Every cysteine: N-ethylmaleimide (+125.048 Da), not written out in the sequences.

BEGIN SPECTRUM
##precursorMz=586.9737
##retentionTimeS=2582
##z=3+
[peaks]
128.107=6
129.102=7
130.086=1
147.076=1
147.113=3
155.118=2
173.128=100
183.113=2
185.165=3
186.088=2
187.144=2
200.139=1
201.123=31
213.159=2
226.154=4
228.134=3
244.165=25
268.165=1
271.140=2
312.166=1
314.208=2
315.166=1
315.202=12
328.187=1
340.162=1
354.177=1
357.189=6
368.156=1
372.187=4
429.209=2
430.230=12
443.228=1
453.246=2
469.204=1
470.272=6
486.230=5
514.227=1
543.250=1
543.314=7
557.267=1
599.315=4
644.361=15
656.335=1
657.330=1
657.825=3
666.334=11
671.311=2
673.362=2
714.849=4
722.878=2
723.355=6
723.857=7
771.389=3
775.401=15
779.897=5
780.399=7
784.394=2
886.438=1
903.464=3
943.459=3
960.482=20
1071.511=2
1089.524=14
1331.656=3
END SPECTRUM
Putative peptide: TVINK[+114.0429]EGQMTIDAPK, probability 0.99
Modified residues: a diglycine remnant of ubiquitin on K5 | Formula: C74H127N21O26S | Precursor error: +0.6 ppm | Bond coverage: 13 of 14 | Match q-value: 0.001 | Peptide ends: one end was not made by the enzyme
Ions assigned: y1-H2O 129.102, y1-NH3 130.086, y1 147.113, a2 173.128, b2-H2O 183.113, int. VI-CO 185.165, int. GQ 186.088, int. IN-CO 200.139, b2 201.123, int. VI 213.159, y2-H2O 226.154, int. IN 228.134, y2 244.165, b3 314.208, y3 315.202, int. K[+114.0429]E-H2O 354.177, int. NK[+114.0429] 357.189, int. K[+114.0429]E 372.187, int. K[+114.0429]EG 429.209, y4 430.230, y8-H2O(2+) 443.228, int. INK[+114.0429] 470.272, int. NK[+114.0429]E 486.230, int. NK[+114.0429]EG 543.250, y5 543.314, int. K[+114.0429]EGQ 557.267, int. INK[+114.0429]E 599.315, y6 644.361, b11-H2O(2+) 656.335, y11-H2O(2+) 657.330, y11-NH3(2+) 657.825, y11(2+) 666.334, y12-NH3(2+) 714.849, y12(2+) 723.355, y12(2+) isotope 723.857, y13-NH3(2+) 771.389, y7 775.401, y13(2+) 779.897, y13(2+) isotope 780.399, y8-NH3 886.438, y8 903.464, y9-NH3 943.459, y9 960.482, y10-H2O 1071.511, y10 1089.524, y11 1331.656

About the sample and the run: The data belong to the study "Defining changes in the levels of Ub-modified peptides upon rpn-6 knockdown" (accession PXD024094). Sampled organism(s): Caenorhabditis elegans. The sample: material: whole worms; genotype: wild type; time: day 5 of adulthood; extract: diGly (K-ε-GG) peptide enrichment; treatment: vector RNAi (control). The digestion used trypsin. Precursors were fragmented using HCD; instrument: Q Exactive HF.